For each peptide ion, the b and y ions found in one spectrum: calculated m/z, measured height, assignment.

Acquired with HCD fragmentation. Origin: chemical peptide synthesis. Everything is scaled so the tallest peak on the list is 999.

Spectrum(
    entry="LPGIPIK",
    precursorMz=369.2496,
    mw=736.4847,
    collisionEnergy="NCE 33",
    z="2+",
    ms2={147.113: (390, "y1"), 211.144: (230, "b2"), 260.197: (100, "y2"), 268.166: (310, "b3"), 312.708: (629, "y6²⁺"), 357.250: (999, "y3"), 381.250: (30, "b4"), 470.334: (70, "y4"), 478.302: (70, "b5"), 527.355: (320, "y5"), 624.408: (310, "y6")}
)

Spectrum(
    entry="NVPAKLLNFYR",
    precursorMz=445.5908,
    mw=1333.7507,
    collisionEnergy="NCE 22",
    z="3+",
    ms2={214.119: (90, "b2"), 477.282: (40, "y7²⁺"), 512.801: (40, "y8²⁺"), 561.327: (999, "y9²⁺"), 599.294: (30, "y4"), 712.378: (30, "y5"), 825.462: (30, "y6"), 953.557: (10, "y7")}
)

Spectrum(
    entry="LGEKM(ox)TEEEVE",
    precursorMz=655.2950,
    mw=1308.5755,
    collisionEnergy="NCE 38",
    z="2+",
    ms2={148.060: (999, "y1"), 171.113: (180, "b2"), 247.129: (579, "y2"), 300.155: (90, "b3"), 338.670: (20, "b6²⁺"), 376.171: (10, "y3"), 403.192: (90, "b7²⁺"), 428.250: (110, "b4"), 467.713: (90, "b8²⁺"), 532.234: (40, "b9²⁺"), 575.286: (110, "b5"), 676.333: (110, "b6"), 805.376: (190, "b7"), 934.419: (220, "b8"), 1063.461: (180, "b9")}
)

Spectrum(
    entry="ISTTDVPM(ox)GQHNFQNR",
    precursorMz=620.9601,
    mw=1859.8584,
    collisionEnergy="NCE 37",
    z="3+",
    ms2={175.119: (187, "y1"), 201.123: (166, "b2"), 289.162: (62, "y2"), 408.199: (83, "y6²⁺"), 417.220: (94, "y3"), 500.739: (198, "y8²⁺"), 564.289: (114, "y4"), 574.257: (73, "y9²⁺"), 622.783: (999, "y10²⁺"), 672.317: (125, "y11²⁺"), 678.332: (260, "y5"), 729.831: (42, "y12²⁺"), 815.391: (291, "y6"), 943.449: (94, "y7"), 1000.471: (291, "y8"), 1244.559: (198, "y10")}
)

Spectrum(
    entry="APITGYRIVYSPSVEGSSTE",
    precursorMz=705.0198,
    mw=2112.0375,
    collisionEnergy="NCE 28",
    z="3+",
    ms2={148.060: (969, "y1"), 169.097: (480, "b2"), 249.108: (999, "y2"), 282.181: (180, "b3"), 336.140: (150, "y3"), 380.211: (30, "b7²⁺"), 383.229: (130, "b4"), 423.172: (40, "y4"), 436.753: (60, "b8²⁺"), 440.250: (40, "b5"), 480.194: (50, "y5"), 486.287: (140, "b9²⁺"), 567.819: (70, "b10²⁺"), 609.236: (100, "y6"), 611.335: (280, "b11²⁺"), 659.861: (80, "b12²⁺"), 703.377: (559, "b13²⁺"), 752.912: (190, "b14²⁺"), 759.415: (90, "b7"), 817.433: (250, "b15²⁺"), 845.944: (230, "b16²⁺"), 872.499: (100, "b8"), 889.460: (150, "b17²⁺"), 971.567: (290, "b9"), 1134.631: (350, "b10"), 1221.663: (460, "b11"), 1405.747: (70, "b13"), 1504.816: (100, "b14")}
)

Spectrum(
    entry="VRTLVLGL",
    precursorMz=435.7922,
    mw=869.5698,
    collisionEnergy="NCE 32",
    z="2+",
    ms2={132.102: (480, "y1"), 189.123: (619, "y2"), 256.177: (30, "b2"), 302.207: (70, "y3"), 357.224: (30, "b3"), 470.309: (250, "b4"), 569.377: (999, "b5"), 682.461: (609, "b6"), 739.482: (450, "b7")}
)

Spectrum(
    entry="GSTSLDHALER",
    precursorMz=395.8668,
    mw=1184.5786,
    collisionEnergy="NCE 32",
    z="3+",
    ms2={145.061: (170, "b2"), 175.119: (370, "y1"), 244.645: (10, "y4²⁺"), 304.162: (180, "y2"), 313.174: (659, "y5²⁺"), 370.688: (470, "y6²⁺"), 417.246: (559, "y3"), 427.230: (370, "y7²⁺"), 470.746: (779, "y8²⁺"), 488.283: (999, "y4"), 521.270: (210, "y9²⁺"), 625.342: (460, "y5"), 740.369: (430, "y6"), 853.453: (90, "y7"), 940.485: (30, "y8")}
)

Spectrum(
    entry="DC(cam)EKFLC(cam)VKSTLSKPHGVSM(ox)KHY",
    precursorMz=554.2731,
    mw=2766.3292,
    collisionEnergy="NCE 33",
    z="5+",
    ms2={182.081: (879, "y1"), 267.105: (10, "b4²⁺"), 276.065: (490, "b2"), 297.639: (10, "y4²⁺"), 319.140: (999, "y2"), 325.489: (30, "y8³⁺"), 341.155: (120, "y5²⁺"), 357.840: (250, "y9³⁺"), 390.689: (20, "y6²⁺"), 394.188: (20, "b9³⁺"), 397.181: (40, "b6²⁺"), 405.107: (180, "b3"), 419.200: (130, "y7²⁺"), 429.549: (20, "y11³⁺"), 447.235: (90, "y3"), 467.243: (40, "y12³⁺"), 477.196: (50, "b7²⁺"), 487.729: (230, "y8²⁺"), 500.926: (40, "y13³⁺"), 529.936: (70, "y14³⁺"), 533.202: (80, "b4"), 536.256: (490, "y9²⁺"), 572.635: (90, "y15³⁺"), 600.303: (80, "y10²⁺"), 605.658: (40, "y16³⁺"), 634.294: (50, "b10²⁺"), 643.819: (220, "y11²⁺"), 644.322: (190, "b16³⁺"), 659.001: (130, "y17³⁺"), 680.271: (170, "b5"), 681.302: (160, "y5"), 684.818: (60, "b11²⁺"), 696.352: (40, "b18³⁺"), 696.696: (90, "y18³⁺"), 700.361: (80, "y12²⁺"), 745.719: (80, "y19³⁺"), 750.885: (40, "y13²⁺"), 788.417: (30, "y20³⁺"), 793.355: (100, "b6"), 794.401: (140, "y14²⁺"), 837.392: (100, "y7"), 858.448: (50, "y15²⁺"), 953.386: (50, "b7"), 1052.454: (40, "b8"), 1071.504: (30, "y9")}
)

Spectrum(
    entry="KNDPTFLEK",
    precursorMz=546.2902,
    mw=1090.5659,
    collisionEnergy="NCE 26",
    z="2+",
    ms2={147.113: (240, "y1"), 243.145: (90, "b2"), 276.155: (150, "y2"), 358.172: (490, "b3"), 389.239: (90, "y3"), 408.716: (10, "b7²⁺"), 473.237: (30, "b8²⁺"), 536.308: (50, "y4"), 556.273: (40, "b5"), 637.356: (20, "y5"), 703.341: (140, "b6"), 734.408: (979, "y6"), 816.425: (180, "b7"), 849.435: (370, "y7"), 945.468: (250, "b8"), 963.478: (999, "y8")}
)

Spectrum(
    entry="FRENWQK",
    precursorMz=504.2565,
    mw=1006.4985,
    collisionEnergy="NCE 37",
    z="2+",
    ms2={147.113: (390, "y1"), 274.135: (20, "b4²⁺"), 275.171: (60, "y2"), 288.150: (30, "y4²⁺"), 304.177: (140, "b2"), 367.174: (170, "b5²⁺"), 431.204: (40, "b6²⁺"), 433.219: (130, "b3"), 461.251: (30, "y3"), 547.262: (999, "b4"), 575.294: (20, "y4"), 704.336: (120, "y5"), 733.342: (669, "b5"), 860.437: (20, "y6"), 861.400: (360, "b6")}
)

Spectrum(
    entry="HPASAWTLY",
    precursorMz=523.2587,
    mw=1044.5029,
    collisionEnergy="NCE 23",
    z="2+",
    ms2={182.081: (889, "y1"), 235.119: (40, "b2"), 295.165: (420, "y2"), 325.656: (20, "b6²⁺"), 376.180: (200, "b7²⁺"), 396.213: (50, "y3"), 432.722: (80, "b8²⁺"), 464.225: (30, "b5"), 650.305: (160, "b6"), 751.352: (999, "b7"), 864.436: (909, "b8")}
)